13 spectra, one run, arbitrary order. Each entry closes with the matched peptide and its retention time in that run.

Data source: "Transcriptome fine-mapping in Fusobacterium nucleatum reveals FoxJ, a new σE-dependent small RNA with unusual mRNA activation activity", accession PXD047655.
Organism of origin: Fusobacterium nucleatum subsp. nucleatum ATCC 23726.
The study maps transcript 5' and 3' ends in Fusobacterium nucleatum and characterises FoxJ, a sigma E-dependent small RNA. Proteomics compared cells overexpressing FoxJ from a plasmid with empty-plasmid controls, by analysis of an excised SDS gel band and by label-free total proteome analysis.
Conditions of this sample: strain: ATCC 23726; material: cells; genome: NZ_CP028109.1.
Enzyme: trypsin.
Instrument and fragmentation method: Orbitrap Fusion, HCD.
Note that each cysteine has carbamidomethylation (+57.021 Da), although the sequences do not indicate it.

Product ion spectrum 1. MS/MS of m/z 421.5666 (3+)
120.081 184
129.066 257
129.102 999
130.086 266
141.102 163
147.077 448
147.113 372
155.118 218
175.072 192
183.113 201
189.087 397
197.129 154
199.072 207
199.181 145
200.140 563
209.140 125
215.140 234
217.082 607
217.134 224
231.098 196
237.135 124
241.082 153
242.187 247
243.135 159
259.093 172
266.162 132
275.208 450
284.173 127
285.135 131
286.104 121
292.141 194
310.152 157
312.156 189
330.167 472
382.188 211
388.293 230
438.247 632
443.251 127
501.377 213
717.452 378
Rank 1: SSEELSELLKK (confidence 0.99)
Peak identities:
129.102: y1-H2O+
330.167: internal ELS
275.208: y2+
147.077: a2+
717.452: y6+
147.113: y1+
130.086: y1-NH3+
388.293: y3+
501.377: y4+
175.072: b2+
312.156: internal ELS-H2O
443.251: internal LSEL
286.104: b3-H2O+
Elution time: 69.8 minutes

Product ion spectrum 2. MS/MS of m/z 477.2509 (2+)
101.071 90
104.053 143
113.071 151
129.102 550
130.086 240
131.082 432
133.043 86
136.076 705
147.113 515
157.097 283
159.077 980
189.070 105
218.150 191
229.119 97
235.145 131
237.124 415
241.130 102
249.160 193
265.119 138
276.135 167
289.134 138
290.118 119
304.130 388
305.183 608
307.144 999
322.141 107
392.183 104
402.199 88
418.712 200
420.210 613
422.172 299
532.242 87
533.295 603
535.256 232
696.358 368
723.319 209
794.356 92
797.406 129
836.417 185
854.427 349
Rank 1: VGTYIDSAK (confidence 0.99)
Peak identities:
136.076: imm. Y
420.210: y4+
305.183: y3+
533.295: y5+
129.102: a2+
147.113: y1+
237.124: internal TY-CO
304.130: internal GTY-H2O
696.358: y6+
854.427: y8+
157.097: b2+
130.086: y1-NH3+
418.712: y8-H2O++
218.150: y2+
836.417: y8-H2O+
265.119: internal TY
797.406: y7+
322.141: internal GTY
392.183: internal YID
229.119: internal ID
402.199: y4-H2O+
Further peaks fit a co-eluting peptide: TGAGMLDCK (2+), giving b2+ 159.077, y2+ 307.144, y3+ 422.172, y4+ 535.256, y6+ 723.319, y7+ 794.356
Elution time: 38.9 minutes

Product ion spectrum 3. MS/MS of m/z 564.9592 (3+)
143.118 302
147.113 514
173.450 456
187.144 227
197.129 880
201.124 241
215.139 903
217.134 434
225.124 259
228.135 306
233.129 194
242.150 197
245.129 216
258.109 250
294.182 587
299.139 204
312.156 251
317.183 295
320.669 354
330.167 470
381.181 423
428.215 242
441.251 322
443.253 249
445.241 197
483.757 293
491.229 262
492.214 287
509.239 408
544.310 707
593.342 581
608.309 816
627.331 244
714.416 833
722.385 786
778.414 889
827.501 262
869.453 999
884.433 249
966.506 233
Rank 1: ITDLQCALGIVQM[Oxidation]SK (confidence 0.99)
Peak identities:
215.139: b2+
778.414: y7+
197.129: b2-H2O+
714.416: y7-CH4SO+
608.309: y5+
544.310: y5-CH4SO+
147.113: y1+
330.167: b3+
381.181: y3+
509.239: y4+
317.183: y3-CH4SO+
492.214: y4-NH3+
827.501: y8-CH4SO+
491.229: y4-H2O+
312.156: b3-H2O+
443.253: b4+
187.144: a2+
242.150: internal ALG
445.241: y4-CH4SO+
Elution time: 100.4 minutes

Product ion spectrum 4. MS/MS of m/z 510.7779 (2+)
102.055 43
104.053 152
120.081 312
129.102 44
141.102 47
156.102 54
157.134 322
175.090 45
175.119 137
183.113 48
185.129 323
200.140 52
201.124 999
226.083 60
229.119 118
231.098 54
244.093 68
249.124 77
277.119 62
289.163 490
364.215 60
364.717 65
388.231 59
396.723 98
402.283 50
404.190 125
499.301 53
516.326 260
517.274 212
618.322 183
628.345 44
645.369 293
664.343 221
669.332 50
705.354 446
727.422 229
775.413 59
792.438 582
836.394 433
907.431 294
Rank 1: DIFENVRK (confidence 0.99)
Peak identities:
201.124: a2+
792.438: y6+
120.081: imm. F
645.369: y5+
516.326: y4+
229.119: b2+
396.723: y6++
775.413: y6-NH3+
499.301: y4-NH3+
402.283: y3+
129.102: y1-H2O+
628.345: y5-NH3+
102.055: imm. E
Further peaks fit a co-eluting peptide: IAMSTLDGGR (2+), giving y1+ 175.119, b2+ 185.129, y3+ 289.163, y4+ 404.190, y5+ 517.274, y6+ 618.322, y7+ 705.354, y8+ 836.394, y9+ 907.431
Elution time: 55.0 minutes

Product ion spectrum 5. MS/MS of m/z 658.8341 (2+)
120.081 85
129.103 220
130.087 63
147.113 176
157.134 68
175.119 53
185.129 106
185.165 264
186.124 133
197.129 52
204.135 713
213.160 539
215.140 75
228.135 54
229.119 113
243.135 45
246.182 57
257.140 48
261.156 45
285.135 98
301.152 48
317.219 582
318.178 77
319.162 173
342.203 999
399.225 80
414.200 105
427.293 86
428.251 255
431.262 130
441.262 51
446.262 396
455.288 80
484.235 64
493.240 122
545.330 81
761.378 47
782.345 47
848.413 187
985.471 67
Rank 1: IAFHSNQTVDGK (confidence 0.99)
Peak identities:
204.135: y2+
129.103: y1-H2O+
848.413: y8+
147.113: y1+
319.162: y3+
186.124: y2-H2O+
493.240: y9++
185.129: b2+
120.081: imm. F
157.134: a2+
985.471: y9+
484.235: y9-H2O++
130.087: y1-NH3+
301.152: y3-H2O+
761.378: y7+
Elution time: 39.7 minutes

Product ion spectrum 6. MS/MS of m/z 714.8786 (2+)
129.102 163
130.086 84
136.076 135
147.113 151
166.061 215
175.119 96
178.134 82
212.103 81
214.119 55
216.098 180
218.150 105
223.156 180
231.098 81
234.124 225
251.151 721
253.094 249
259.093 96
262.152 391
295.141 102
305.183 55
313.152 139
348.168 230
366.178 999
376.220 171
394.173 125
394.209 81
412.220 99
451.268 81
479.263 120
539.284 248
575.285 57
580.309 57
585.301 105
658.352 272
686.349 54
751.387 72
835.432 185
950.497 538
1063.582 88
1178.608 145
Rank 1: LHDIPNTVYSAAK (confidence 0.99)
Peak identities:
366.178: b3+
251.151: b2+
950.497: y9+
253.094: internal HD
539.284: y5+
348.168: b3-H2O+
835.432: y8-H2O+
216.098: internal NT
223.156: a2+
376.220: y4+
129.102: y1-H2O+
147.113: y1+
1178.608: y11+
313.152: internal PNT
136.076: imm. Y
479.263: b4+
218.150: y2+
295.141: internal PNT-H2O
412.220: internal PNTV
1063.582: y10+
130.086: y1-NH3+
451.268: a4+
212.103: internal PN
575.285: internal PNTVY
Elution time: 57.3 minutes

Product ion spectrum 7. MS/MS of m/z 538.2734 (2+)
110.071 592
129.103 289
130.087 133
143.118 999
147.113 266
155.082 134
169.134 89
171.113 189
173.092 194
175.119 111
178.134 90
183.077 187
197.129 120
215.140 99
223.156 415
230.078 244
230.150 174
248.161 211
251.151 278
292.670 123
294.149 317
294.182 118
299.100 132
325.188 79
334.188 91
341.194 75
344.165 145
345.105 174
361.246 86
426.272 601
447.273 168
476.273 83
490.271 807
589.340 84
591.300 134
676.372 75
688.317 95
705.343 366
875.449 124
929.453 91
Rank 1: GINDSVPVM[Oxidation]K (confidence 0.90)
Peak identities:
143.118: a2+
490.271: y4+
426.272: y4-CH4SO+
294.149: y2+
129.103: y1-H2O+
147.113: y1+
171.113: b2+
230.150: y2-CH4SO+
344.165: internal PVM[Oxidation]
130.087: y1-NH3+
589.340: y5+
676.372: y6+
Elution time: 44.3 minutes

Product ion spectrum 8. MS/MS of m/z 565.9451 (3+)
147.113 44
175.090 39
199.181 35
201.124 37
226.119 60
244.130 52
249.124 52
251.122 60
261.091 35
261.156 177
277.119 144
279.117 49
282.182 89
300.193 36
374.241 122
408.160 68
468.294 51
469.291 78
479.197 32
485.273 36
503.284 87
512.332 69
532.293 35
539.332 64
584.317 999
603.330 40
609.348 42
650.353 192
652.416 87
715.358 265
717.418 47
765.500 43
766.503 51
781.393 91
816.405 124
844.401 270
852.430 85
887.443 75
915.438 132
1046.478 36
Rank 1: RIAAGDMEAMFELNK (confidence 0.99)
Peak identities:
584.317: b6+
844.401: b8+
715.358: b7+
650.353: y5+
261.156: y2+
277.119: internal FE
915.438: b9+
816.405: a8+
374.241: y3+
781.393: y6+
503.284: y4+
852.430: y7+
469.291: b5+
887.443: a9+
408.160: internal MFE
251.122: internal MF-CO
244.130: y2-NH3+
249.124: internal FE-CO
279.117: internal MF
147.113: y1+
485.273: y4-H2O+
1046.478: b10+
261.091: internal ME
479.197: internal EAMF
Elution time: 89.9 minutes

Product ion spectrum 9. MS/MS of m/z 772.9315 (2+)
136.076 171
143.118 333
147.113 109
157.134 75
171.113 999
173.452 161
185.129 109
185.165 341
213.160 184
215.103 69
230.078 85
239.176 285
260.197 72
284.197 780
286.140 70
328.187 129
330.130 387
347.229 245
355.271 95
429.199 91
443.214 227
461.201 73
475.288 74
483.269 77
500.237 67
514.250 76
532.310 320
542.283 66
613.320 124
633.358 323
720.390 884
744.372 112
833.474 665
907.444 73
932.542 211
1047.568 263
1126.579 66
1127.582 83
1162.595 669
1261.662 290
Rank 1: VALVDDVISTGQSLK (confidence 0.99)
Peak identities:
171.113: b2+
720.390: y7+
284.197: b3+
1162.595: y11+
833.474: y8+
330.130: internal VDD
185.165: internal LV-CO
143.118: a2+
633.358: y6+
532.310: y5+
1261.662: y12+
1047.568: y10+
347.229: y3+
443.214: internal LVDD
932.542: y9+
213.160: internal LV
328.187: internal LVD
613.320: b6+
185.129: internal AL
147.113: y1+
429.199: internal VDDV
157.134: internal AL-CO
475.288: y4+
260.197: y2+
215.103: internal VD
Elution time: 92.5 minutes

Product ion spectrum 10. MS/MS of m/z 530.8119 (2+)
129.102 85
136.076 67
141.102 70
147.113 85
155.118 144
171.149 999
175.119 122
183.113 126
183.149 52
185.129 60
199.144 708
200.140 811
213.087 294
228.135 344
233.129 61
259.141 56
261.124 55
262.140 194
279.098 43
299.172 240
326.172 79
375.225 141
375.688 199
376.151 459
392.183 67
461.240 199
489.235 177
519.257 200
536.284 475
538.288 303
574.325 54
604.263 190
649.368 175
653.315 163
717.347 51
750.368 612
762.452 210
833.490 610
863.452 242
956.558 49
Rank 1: NIALIPYTR (confidence 0.99)
Peak identities:
200.140: a2+
833.490: y7+
536.284: y4+
228.135: b2+
299.172: b3+
762.452: y6+
519.257: y4-NH3+
649.368: y5+
175.119: y1+
136.076: imm. Y
259.141: y2-NH3+
Further peaks fit a co-eluting peptide: VVLPDYLDK (2+), giving y1+ 147.113, b2+ 199.144, y2+ 262.140, y3+ 375.225, y4+ 538.288, y5+ 653.315, y6+ 750.368, y7+ 863.452
Elution time: 79.1 minutes

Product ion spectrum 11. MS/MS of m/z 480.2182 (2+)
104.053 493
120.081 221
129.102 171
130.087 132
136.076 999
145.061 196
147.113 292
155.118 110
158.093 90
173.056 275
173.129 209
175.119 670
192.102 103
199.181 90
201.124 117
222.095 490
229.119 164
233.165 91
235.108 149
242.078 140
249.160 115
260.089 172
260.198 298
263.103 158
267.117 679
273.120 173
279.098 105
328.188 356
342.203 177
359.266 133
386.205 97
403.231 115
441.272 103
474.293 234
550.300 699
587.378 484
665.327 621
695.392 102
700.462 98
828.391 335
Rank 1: MYDFLDR (confidence 0.99)
Peak identities:
136.076: imm. Y
550.300: y4+
267.117: a2+
175.119: y1+
665.327: y5+
104.053: imm. M
828.391: y6+
120.081: imm. F
273.120: y2-NH3+
229.119: internal LD
263.103: internal DF
235.108: internal DF-CO
201.124: internal LD-CO
403.231: y3+
279.098: internal YD
386.205: y3-NH3+
158.093: y1-NH3+
Further peaks fit a co-eluting peptide: DGSIIDVIK (2+), giving y1+ 147.113, b2+ 173.056, b3+ 260.089, y2+ 260.198, y3+ 359.266, y4+ 474.293, y5+ 587.378, y6+ 700.462
Elution time: 82.1 minutes

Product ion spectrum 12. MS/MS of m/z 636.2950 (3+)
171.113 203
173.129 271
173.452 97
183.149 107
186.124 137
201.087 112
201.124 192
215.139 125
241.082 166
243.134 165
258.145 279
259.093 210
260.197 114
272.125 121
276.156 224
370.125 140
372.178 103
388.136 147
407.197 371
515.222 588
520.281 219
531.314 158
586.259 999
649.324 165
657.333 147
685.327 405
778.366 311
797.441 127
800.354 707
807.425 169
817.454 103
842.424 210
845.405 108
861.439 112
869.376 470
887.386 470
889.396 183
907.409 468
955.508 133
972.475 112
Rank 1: NREDAVDSLEEELMEK (confidence 0.99)
Peak identities:
586.259: b5+
800.354: b7+
515.222: b4+
869.376: b8-H2O+
887.386: b8+
907.409: y7+
685.327: b6+
407.197: y3+
778.366: y6+
258.145: y2-H2O+
173.129: internal SL-CO
276.156: y2+
520.281: y4+
259.093: internal EE
171.113: internal AV
201.124: internal SL
889.396: y7-H2O+
241.082: internal EE-H2O
649.324: y5+
243.134: internal LE
657.333: a6+
388.136: internal EEE
370.125: internal EEE-H2O
215.139: internal LE-CO
372.178: internal LEE
Elution time: 94.4 minutes

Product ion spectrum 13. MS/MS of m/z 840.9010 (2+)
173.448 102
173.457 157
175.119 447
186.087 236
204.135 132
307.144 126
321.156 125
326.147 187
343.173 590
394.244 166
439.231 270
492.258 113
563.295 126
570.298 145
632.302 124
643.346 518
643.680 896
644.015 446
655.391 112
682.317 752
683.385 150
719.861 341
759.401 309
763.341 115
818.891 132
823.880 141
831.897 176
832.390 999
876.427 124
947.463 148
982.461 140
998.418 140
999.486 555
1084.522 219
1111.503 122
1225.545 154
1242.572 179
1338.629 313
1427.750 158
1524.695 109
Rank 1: RADLNLSNDNETYR (confidence 0.99)
Peak identities:
832.390: prec-NH3++
682.317: y5+
343.173: b3+
999.486: b9+
175.119: y1+
1338.629: y11+
439.231: y3+
326.147: b3-NH3+
1242.572: b11+
831.897: prec-H2O++
1225.545: y10+
683.385: b6+
570.298: b5+
982.461: b9-NH3+
998.418: y8+
321.156: y2-NH3+
1111.503: y9+
655.391: a6+
1524.695: y13+
Elution time: 49.3 minutes